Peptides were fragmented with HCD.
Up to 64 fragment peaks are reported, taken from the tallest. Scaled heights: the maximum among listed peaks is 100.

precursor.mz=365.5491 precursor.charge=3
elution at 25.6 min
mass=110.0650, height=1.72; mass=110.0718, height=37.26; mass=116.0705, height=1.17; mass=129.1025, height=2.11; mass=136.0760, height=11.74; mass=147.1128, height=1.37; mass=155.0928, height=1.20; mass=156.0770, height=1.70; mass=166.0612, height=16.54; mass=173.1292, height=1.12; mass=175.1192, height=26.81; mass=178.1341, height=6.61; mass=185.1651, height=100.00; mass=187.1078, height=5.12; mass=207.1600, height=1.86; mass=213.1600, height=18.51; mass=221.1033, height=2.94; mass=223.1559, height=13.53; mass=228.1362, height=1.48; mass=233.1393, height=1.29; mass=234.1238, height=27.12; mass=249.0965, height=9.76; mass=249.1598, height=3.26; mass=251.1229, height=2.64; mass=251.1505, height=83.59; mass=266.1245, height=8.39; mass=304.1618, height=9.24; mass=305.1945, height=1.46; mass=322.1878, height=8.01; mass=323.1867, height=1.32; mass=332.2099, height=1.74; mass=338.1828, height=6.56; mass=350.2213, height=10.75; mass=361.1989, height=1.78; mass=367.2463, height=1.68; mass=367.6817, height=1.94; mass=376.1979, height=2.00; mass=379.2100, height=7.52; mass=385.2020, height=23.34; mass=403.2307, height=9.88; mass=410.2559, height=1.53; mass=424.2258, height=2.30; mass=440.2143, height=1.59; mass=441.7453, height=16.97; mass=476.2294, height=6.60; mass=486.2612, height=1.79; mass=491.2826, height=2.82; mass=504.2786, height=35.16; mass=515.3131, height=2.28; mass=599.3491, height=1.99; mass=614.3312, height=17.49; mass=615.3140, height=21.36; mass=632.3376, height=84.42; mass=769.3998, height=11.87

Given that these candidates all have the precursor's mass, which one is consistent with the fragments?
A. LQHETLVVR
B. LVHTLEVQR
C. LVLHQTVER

(C)
Series b and y, matched ions: 3 for A, 5 for B and 10 for C.

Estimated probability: 99%
Matched peaks:
a2+: 185.1651
y5+: 632.3376
int. LH: 251.1505
immonium H: 110.0718
y4+: 504.2786
y1+: 175.1192
y6++: 385.2020
y5-NH3+: 615.3140
b2+: 213.1600
y5-H2O+: 614.3312
y7++: 441.7453
int. LH-CO: 223.1559
y6+: 769.3998
int. VLH: 350.2213
y3+: 403.2307
y2+: 304.1618
int. HQ: 266.1245
int. LHQ: 379.2100
y8++: 491.2826
y6-H2O++: 376.1979